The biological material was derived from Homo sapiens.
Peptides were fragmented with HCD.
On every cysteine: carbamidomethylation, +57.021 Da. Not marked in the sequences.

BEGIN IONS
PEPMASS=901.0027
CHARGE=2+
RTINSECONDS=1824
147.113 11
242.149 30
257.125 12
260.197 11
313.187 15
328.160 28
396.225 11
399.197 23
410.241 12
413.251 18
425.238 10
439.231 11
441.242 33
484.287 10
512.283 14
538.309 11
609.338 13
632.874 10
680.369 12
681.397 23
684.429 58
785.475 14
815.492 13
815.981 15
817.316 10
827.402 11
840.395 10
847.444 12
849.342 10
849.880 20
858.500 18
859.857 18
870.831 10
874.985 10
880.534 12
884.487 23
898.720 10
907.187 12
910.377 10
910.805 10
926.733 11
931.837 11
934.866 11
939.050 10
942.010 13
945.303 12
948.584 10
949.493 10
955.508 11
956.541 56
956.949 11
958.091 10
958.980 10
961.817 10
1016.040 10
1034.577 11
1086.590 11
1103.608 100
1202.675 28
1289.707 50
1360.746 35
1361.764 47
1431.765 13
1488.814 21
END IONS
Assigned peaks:
m/z 147.113: y1
m/z 242.149: b3
m/z 260.197: y2
m/z 313.187: b4
m/z 413.251: a6
m/z 425.238: PLDV internal
m/z 441.242: b6
m/z 484.287: a7
m/z 512.283: b7
m/z 680.369: b9-H2O
m/z 684.429: y6
m/z 785.475: y7
m/z 956.541: y9
m/z 1086.590: y10-NH3
m/z 1103.608: y10
m/z 1202.675: y11
m/z 1289.707: y12
m/z 1360.746: y13
m/z 1488.814: y15
Best hit: GAIAGAASVFGNTPLDVIK
Chance of being right: 0.99
Mods: none | Molecular formula: C81H133N21O25 | Monoisotopic mass: 1799.9781 Da | Matched intensity: 47% | From protein: Tricarboxylate transport protein, mitochondrial (SLC25A1, P53007) | Protein positions: 227-245 | Organism: Homo sapiens | Order not shown by the fragments: G1-I3, G5-A6, G11-N12, P14-V17